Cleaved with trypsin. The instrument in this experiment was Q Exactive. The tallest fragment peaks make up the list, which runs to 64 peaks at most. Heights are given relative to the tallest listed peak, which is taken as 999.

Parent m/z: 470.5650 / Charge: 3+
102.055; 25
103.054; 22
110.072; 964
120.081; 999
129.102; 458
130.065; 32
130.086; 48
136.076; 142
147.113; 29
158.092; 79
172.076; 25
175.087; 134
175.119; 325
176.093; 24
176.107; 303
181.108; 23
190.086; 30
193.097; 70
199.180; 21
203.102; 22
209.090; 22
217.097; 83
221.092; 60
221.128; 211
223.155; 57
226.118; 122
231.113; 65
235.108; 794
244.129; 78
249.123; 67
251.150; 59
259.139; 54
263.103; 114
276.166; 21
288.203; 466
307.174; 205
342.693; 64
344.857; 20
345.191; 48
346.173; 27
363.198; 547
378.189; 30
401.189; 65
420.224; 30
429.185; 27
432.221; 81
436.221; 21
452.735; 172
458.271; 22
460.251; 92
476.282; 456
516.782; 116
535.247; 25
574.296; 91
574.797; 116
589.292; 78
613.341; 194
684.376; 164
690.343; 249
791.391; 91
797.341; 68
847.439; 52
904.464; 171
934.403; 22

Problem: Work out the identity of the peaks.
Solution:
175.119: y1 +R
276.166: y2 +T
363.198: y3 +S
476.282: y4 +I
613.341: y5 +H
307.174: y5^2
684.376: y6 +A
342.693: y6^2
847.439: y7 +Y
904.464: y8 +G
452.735: y8^2
516.782: y9^2 +K
344.857: y9^3
574.296: y10^2 +D
432.221: y11^3 +F
263.103: b2 +DF
797.341: b7
934.403: b8 +H
158.092: y1-NH3
259.139: y2-NH3
345.191: y3-H2O
346.173: y3-NH3
458.271: y4-H2O
235.108: a2
193.097: int GY-CO
221.092: int GY
223.155: int HI-CO
244.129: int DK
251.150: int HI
420.224: int KGYA
429.185: int GYAH
110.072: Imm-H
120.081: Imm-F
136.076: Imm-Y
574.797: y10^2 iso1

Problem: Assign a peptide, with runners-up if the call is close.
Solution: DFDKGYAHISTR
Probability: 99%